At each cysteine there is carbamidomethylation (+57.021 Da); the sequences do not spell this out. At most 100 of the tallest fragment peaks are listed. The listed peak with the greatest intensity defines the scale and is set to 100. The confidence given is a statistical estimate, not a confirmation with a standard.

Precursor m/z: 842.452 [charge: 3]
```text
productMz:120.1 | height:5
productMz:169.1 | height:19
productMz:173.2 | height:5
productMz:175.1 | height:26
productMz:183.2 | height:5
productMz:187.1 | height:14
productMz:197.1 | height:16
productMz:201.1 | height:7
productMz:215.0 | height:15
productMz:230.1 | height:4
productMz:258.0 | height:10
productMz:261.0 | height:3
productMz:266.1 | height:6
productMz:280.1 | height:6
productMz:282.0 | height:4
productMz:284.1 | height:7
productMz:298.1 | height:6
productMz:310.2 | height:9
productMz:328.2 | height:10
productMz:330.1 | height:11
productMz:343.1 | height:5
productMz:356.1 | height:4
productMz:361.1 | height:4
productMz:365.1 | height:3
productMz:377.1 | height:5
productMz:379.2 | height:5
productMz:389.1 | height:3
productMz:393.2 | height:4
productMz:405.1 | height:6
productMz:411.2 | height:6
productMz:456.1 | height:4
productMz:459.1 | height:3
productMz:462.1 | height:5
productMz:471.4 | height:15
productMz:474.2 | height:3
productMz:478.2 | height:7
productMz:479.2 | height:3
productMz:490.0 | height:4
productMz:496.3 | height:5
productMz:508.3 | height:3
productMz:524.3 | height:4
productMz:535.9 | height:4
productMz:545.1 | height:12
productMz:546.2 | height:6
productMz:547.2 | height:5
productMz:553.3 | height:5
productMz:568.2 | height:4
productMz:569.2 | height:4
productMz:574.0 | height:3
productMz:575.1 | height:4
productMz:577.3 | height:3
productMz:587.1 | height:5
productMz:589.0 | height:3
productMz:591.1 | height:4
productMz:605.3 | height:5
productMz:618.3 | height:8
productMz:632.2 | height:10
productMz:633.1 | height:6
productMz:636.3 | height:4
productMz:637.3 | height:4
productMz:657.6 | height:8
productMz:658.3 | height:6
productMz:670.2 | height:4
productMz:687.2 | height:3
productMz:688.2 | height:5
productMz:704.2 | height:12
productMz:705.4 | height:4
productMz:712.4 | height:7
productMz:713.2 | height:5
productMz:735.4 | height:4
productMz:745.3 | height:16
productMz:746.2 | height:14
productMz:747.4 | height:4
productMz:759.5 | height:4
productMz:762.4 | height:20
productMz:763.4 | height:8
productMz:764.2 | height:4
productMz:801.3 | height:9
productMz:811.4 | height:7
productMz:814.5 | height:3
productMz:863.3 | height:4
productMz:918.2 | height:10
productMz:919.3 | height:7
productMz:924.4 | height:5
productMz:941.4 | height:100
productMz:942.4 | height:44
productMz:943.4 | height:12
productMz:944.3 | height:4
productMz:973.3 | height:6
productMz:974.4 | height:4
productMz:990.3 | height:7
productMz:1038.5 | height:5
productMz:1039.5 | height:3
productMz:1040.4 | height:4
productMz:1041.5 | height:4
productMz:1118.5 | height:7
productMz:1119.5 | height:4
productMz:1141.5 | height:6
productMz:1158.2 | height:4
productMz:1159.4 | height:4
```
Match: DVDFNLQGTPAILTVPVLSPCLR
Confidence: secure, 99%
Modifications: only the fixed ones | Elemental formula: C113H185N29O34S | Calculated monoisotopic mass: 2524.3359 Da | Matched intensity: 44% | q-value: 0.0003 | Protein: Mediator of RNA polymerase II transcription subunit 14 (MED14, Q9W0P8) | Position in protein: 408-430 | Observed mass: 2524.334 Da | Residues whose order the peaks leave open: D1-V2, F4-N5, Q7-T9, P10-L13, P16-V17, P20-L22
Peak annotations: 120.1 (F immonium); 175.1 (y1); 187.1 (a2); 197.1 (b2-H2O); 215.0 (b2); 330.1 (b3); 459.1 (b4-H2O); 471.4 (y8++); 545.1 (y4); 591.1 (b5); 632.2 (y5); 687.2 (b6-NH3); 704.2 (b6); 705.4 (b6 13C); 745.3 (y6); 924.4 (y8-NH3); 941.4 (y8); 942.4 (y8 13C); 973.3 (b9-NH3); 974.4 (b9-NH3 13C); 990.3 (b9); 1040.4 (y9); 1141.5 (y10)

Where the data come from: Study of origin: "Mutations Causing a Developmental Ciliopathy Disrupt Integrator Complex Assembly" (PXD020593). The study covers Drosophila melanogaster and Homo sapiens. Conditions of this sample: strain: S2. The protease used was trypsin. The measurements were made on Orbitrap Fusion. Fragment masses are of low resolution, good to about 0.5 m/z.